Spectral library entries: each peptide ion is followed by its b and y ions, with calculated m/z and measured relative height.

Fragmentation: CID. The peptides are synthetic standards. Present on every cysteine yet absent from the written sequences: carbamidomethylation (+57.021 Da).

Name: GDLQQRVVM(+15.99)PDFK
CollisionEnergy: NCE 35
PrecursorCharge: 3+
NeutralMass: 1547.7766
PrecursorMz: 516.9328
m/z (Th)	Abund	label
147.113	2	y1
147.594	2	y2 2+
173.056	29	b2
205.108	2	y3 2+
253.634	8	y4 2+
286.140	113	b3
294.181	383	y2
327.152	34	y5 2+
349.683	61	b6 2+
376.686	96	y6 2+
399.217	270	b7 2+
409.208	8	y3
414.198	73	b4
426.220	65	y7 2+
448.751	306	b8 2+
504.271	389	y8 2+
506.261	338	y4
522.269	116	b9 2+
542.257	86	b5
568.300	999	y9 2+
628.309	331	b11 2+
632.329	834	y10 2+
653.296	388	y5
688.871	445	y11 2+
698.358	52	b6
701.843	10	b12 2+
746.385	5	y12 2+
752.365	330	y6
797.426	55	b7
851.433	54	y7
896.495	63	b8
1043.530	22	b9
//

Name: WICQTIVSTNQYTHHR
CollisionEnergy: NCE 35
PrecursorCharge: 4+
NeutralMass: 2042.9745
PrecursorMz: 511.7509
m/z (Th)	Abund	label
150.417	1	y3 3+
175.119	4	y1
184.100	1	y4 3+
225.122	2	y3 2+
281.140	1	y6 3+
300.171	14	b2
312.178	3	y2
319.155	4	y7 3+
352.837	6	y8 3+
357.178	6	y5 2+
381.848	62	y9 3+
414.871	246	y10 3+
421.207	14	y6 2+
449.237	6	y3
452.565	46	y11 3+
460.201	5	b3
478.228	35	y7 2+
486.248	31	y12 3+
528.752	88	y8 2+
528.934	88	y13 3+
550.284	1	y4
572.268	390	y9 2+
582.278	34	y14 3+
588.260	14	b4
619.972	11	y15 3+
621.802	999	y10 2+
623.962	8	b15 3+
678.344	64	y11 2+
689.308	203	b5
713.348	4	y5
728.868	7	y12 2+
792.898	1	y13 2+
802.392	122	b6
841.406	1	y6
901.460	13	b7
935.439	1	b15 2+
988.492	1	b8
1089.540	1	b9
//

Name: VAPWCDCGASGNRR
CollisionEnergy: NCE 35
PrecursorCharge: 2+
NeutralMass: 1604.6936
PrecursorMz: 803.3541
m/z (Th)	Abund	label
268.166	8	b3
331.220	16	y2
359.191	19	y7 2+
439.206	859	y8 2+
445.263	71	y3
454.245	32	b4
496.720	32	y9 2+
502.284	30	y4
589.316	29	y5
614.276	36	b5
660.354	33	y6
669.775	38	y11 2+
716.298	35	b13 2+
717.375	58	y7
718.301	683	y12 2+
729.302	320	b6
753.820	215	y13 2+
877.406	999	y8
889.333	31	b7
946.355	5	b8
992.433	37	y9
1017.392	10	b9
1104.424	5	b10
1152.463	11	y10
1161.445	7	b11
1275.488	20	b12
1338.543	14	y11
1431.589	122	b13
//

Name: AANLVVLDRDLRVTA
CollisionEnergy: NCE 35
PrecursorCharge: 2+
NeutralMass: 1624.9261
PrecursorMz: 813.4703
m/z (Th)	Abund	label
257.124	13	b3
290.171	2	y3
370.208	31	b4
415.746	100	y7 2+
446.272	17	y4
469.277	41	b5
473.259	4	y8 2+
534.296	4	b10 2+
559.356	819	y5
568.345	37	b6
579.336	8	y10 2+
590.838	4	b11 2+
628.870	8	y11 2+
668.888	112	b12 2+
674.383	36	y6
681.429	20	b7
685.412	21	y12 2+
718.423	22	b13 2+
742.433	57	y13 2+
768.946	124	b14 2+
777.952	246	y14 2+
796.456	72	b8
830.484	159	y7
945.511	7	y8
952.557	23	b9
1058.595	10	y9
1067.584	999	b10
1157.664	15	y10
1180.668	19	b11
1256.732	1	y11
1336.770	1	b12
1369.816	1	y12
//

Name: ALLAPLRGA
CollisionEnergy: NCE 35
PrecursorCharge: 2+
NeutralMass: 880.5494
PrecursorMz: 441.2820
m/z (Th)	Abund	label
147.076	8	y2
185.128	242	b2
208.634	1	y4 2+
257.161	88	y5 2+
292.679	6	y6 2+
298.213	323	b3
303.178	10	y3
349.221	297	y7 2+
368.247	31	b7 2+
369.250	697	b4
396.758	53	b8 2+
405.763	21	y8 2+
416.262	8	y4
466.302	10	b5
513.314	999	y5
579.386	7	b6
584.352	453	y6
697.436	440	y7
735.488	16	b7
792.509	4	b8
810.520	3	y8
//

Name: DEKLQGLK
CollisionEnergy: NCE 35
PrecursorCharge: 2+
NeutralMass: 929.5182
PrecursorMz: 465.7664
m/z (Th)	Abund	label
147.113	50	y1
223.142	4	y4 2+
245.077	60	b2
260.197	18	y2
317.218	131	y3
336.172	1	b6 2+
343.732	351	y6 2+
373.172	14	b3
408.253	999	y7 2+
445.277	121	y4
486.256	59	b4
558.361	352	y5
614.314	38	b5
671.336	13	b6
686.456	248	y6
784.420	73	b7
815.499	8	y7
//